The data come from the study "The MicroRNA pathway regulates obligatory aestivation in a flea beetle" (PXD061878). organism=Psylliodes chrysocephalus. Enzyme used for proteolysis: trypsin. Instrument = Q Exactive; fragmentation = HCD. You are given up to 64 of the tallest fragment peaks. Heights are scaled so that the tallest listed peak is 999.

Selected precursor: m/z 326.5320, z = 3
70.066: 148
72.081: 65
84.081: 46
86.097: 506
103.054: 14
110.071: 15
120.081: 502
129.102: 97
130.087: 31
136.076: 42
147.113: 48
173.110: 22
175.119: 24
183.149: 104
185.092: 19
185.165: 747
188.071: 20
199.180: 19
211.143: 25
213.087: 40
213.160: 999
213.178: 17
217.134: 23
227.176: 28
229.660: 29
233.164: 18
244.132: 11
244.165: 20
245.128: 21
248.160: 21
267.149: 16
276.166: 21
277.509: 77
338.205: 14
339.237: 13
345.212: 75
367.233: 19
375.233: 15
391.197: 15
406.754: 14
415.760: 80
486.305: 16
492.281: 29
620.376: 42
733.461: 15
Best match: FPIKFPTK
Posterior probability: 0.99
Monoisotopic mass: 976.5746 Da
Error: -0.4 ppm
Matched intensity: 44%
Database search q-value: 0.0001
Neutral mass: 976.574 Da
Ion assignments:
70.066: 148 [immonium P]
72.081: 65 [?]
84.081: 46 [immonium K-NH3]
86.097: 506 [immonium L/I]
103.054: 14 [?]
110.071: 15 [?]
120.081: 502 [immonium F]
129.102: 97 [y1-H2O]
130.087: 31 [y1-NH3]
136.076: 42 [?]
147.113: 48 [y1]
173.110: 22 [y3++]
175.119: 24 [?]
183.149: 104 [?]
185.092: 19 [?]
185.165: 747 [?]
188.071: 20 [?]
199.180: 19 [?]
211.143: 25 [?]
213.087: 40 [?]
213.160: 999 [?]
213.178: 17 [?]
217.134: 23 [a2]
227.176: 28 [?]
229.660: 29 [?]
233.164: 18 [?]
244.132: 11 [?]
244.165: 20 [?]
245.128: 21 [b2]
248.160: 21 [y2]
267.149: 16 [?]
276.166: 21 [?]
277.509: 77 [y7+++]
338.205: 14 [?]
339.237: 13 [internal-PIK]
345.212: 75 [y3]
367.233: 19 [y6++]
375.233: 15 [?]
391.197: 15 [?]
406.754: 14 [y7-H2O++]
415.760: 80 [y7++]
486.305: 16 [b4]
492.281: 29 [y4]
620.376: 42 [y5]
733.461: 15 [y6]